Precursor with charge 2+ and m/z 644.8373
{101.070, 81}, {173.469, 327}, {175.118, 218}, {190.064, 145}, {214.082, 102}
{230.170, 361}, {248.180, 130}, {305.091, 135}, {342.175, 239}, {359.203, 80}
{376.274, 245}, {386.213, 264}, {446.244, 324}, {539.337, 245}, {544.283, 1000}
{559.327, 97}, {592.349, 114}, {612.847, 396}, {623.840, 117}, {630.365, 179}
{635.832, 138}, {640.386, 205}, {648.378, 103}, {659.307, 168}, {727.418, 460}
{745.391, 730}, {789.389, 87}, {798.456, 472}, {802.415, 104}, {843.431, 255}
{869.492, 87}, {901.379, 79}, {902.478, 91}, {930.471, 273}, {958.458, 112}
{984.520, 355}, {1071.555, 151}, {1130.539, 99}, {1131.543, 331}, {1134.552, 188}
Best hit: [+229.1629]-TDLAN[+0.9840]GQPSR
Estimated confidence: very strong
PTMs: a TMT 6/10/11-plex tag on the N-terminus and deamidation on N5
Formula: C50[13C]4H90N15[15N]O20
Mass error: -1.7 ppm
Order taken from the database: P8-S9
Annotation: y1 at 175.118, y3 at 359.203, y5 at 544.283, y6 at 659.307, y8 at 843.431, y9 at 958.458, b2 at 446.244, b3 at 559.327, b4 at 630.365, b5 at 745.391, b6 at 802.415, b7 at 930.471, y3-NH3 at 342.175, a7 at 902.478, parent-H2O(2+) at 635.832, Q immonium at 101.070, whole tag at 230.170

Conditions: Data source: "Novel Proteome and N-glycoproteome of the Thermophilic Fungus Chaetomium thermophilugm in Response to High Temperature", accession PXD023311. The sample was prepared from Thermochaetoides thermophila. Digest: trypsin. Mass spectrometer: Q Exactive Plus. Fragmentation method: HCD.